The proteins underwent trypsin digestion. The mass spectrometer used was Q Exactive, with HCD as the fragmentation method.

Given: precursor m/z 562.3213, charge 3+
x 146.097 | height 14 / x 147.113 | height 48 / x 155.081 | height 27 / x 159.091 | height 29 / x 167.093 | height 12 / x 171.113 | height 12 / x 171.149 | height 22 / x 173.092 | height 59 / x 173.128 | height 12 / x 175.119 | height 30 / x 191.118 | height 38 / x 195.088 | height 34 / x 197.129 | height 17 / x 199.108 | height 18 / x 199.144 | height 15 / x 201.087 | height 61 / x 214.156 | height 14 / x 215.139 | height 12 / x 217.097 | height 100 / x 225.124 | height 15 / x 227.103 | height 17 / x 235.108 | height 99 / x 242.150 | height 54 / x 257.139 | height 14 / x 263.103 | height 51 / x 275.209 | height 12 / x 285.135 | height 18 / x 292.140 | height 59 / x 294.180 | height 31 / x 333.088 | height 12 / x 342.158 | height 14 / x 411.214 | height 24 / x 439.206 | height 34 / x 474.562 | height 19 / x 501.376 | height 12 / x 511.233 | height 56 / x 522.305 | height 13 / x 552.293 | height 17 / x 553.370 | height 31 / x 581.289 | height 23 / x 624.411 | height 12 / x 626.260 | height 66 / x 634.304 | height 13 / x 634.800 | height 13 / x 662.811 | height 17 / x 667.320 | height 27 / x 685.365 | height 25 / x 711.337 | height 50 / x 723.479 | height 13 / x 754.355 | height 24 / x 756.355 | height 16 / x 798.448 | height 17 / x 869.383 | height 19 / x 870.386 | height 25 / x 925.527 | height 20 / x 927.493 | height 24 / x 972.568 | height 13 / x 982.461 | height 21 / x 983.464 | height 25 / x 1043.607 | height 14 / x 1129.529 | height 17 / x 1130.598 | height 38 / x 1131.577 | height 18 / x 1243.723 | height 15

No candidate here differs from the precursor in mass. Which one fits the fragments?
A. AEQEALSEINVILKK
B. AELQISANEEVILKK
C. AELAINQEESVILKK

Choice B (AELQISANEEVILKK). How many b and y ions does each candidate match? 4 for A, 8 for B and 4 for C.

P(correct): 99%
Annotation: 147.113 = y1, 173.092 = a2, 201.087 = b2, 275.209 = y2, 501.376 = y4, 522.305 = y9++, 798.448 = y14-H2O++, 972.568 = y8, 1043.607 = y9, 1243.723 = y11